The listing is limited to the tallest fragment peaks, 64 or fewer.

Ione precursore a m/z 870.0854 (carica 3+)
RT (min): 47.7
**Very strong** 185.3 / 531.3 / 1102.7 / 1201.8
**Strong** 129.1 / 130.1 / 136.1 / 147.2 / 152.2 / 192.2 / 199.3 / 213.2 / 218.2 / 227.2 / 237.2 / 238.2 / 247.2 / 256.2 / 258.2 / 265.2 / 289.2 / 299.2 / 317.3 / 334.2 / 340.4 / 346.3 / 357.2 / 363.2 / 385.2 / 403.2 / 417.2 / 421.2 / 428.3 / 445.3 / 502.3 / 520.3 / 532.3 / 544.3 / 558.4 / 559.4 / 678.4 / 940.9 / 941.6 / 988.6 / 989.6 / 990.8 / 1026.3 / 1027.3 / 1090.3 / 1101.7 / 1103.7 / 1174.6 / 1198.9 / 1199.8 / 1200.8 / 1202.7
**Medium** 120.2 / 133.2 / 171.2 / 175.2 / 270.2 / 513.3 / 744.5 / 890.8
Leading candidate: VLGC(cam)QAVTC(cam)VAREELDEFPASEK, confident
Modified residues: carbamidomethylation on C4 and carbamidomethylation on C9 | Intensity explained: 40% | Precursor neutral mass: 2607.234 Da
What each peak is: 120.2 = imm(F); 129.1 = y1-H2O+; 147.2 = y1+; 185.3 = a2+; 213.2 = b2+; 258.2 = y2-H2O+; 270.2 = b3+; 363.2 = y3+; 417.2 = y4-NH3+; 513.3 = y5-H2O+; 531.3 = y5+; 532.3 = y5+ isotope; 558.4 = b5+; 678.4 = y6+; 890.8 = y15++; 940.9 = y16++; 989.6 = b9+; 990.8 = y17++; 1026.3 = y18++; 1090.3 = y19++; 1198.9 = y21++

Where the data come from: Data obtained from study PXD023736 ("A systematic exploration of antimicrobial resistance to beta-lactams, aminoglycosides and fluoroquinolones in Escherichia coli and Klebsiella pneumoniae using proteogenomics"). The sample originates from Escherichia coli. Clinical Escherichia coli and Klebsiella pneumoniae isolates were profiled by whole genome sequencing, broth microdilution susceptibility testing and shotgun proteomics to see which antimicrobial resistance proteins can be detected by LC-MS/MS and explain resistance to beta-lactams, aminoglycosides and fluoroquinolones. Protein abundances, including porins, were compared between resistant and susceptible isolates. Overnight Mueller-Hinton II broth cultures pelleted; lysis in deoxycholate buffer with heat and sonication, reduction, alkylation, acetone precipitation, trypsin digestion; nano-LC C18 90-min gradient, Orbitrap Fusion Lumos DDA, HCD with ion trap MS/MS. Recorded for this sample: material: cell pellet; medium: Mueller-Hinton II broth; time: overnight culture. Digestion: trypsin. Which instrument and fragmentation? Orbitrap Fusion Lumos and HCD. Expect fragment mass errors of up to 0.5 m/z.